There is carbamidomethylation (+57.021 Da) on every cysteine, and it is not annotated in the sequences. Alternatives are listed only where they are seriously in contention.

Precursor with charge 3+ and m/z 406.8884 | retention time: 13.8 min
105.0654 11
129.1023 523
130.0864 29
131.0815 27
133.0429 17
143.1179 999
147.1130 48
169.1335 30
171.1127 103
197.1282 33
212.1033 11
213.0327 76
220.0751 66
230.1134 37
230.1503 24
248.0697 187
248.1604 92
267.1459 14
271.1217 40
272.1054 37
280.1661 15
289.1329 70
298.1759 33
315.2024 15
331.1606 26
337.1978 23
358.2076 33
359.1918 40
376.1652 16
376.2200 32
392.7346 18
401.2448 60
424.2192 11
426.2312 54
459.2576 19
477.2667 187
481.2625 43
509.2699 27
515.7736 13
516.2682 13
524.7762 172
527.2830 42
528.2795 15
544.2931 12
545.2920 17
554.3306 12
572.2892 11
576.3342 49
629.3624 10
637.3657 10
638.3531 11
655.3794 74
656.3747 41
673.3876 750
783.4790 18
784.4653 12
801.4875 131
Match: GISCKPVTQTK
Match confidence: confident
Formula: C51H91N15O17S
Intensity explained: 91%
Observed mass: 1217.643 Da
Order not shown by the fragments: G1-I2
Fragment annotation:
  129.1023 y1-H2O
  130.0864 y1-NH3
  133.0429 imm. C(cam)
  143.1179 a2
  147.1130 y1
  169.1335 PV-CO internal
  171.1127 b2
  197.1282 PV internal
  212.1033 TQ-H2O internal
  220.0751 SC-CO internal
  230.1134 TQ internal
  230.1503 a3
  248.0697 SC internal
  248.1604 y2
  280.1661 PVT-H2O internal
  289.1329 CK internal
  298.1759 PVT internal
  331.1606 TQT internal
  337.1978 y6^2+
  358.2076 y3-H2O
  359.1918 y3-NH3
  376.1652 SCK internal
  376.2200 y3
  392.7346 y7-NH3^2+
  401.2448 y7^2+
  426.2312 PVTQ internal
  459.2576 y4-H2O
  477.2667 y4
  481.2625 y8^2+
  515.7736 y9-H2O^2+
  516.2682 y9-NH3^2+
  524.7762 y9^2+
  527.2830 PVTQT internal
  576.3342 y5
  655.3794 y6-H2O
  673.3876 y6
  783.4790 y7-H2O
  801.4875 y7

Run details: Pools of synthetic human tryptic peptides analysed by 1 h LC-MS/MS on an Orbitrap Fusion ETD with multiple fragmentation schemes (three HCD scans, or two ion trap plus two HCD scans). Recorded for this sample: run type: standard. Fragmented by HCD. These are synthetic peptides, not a digest.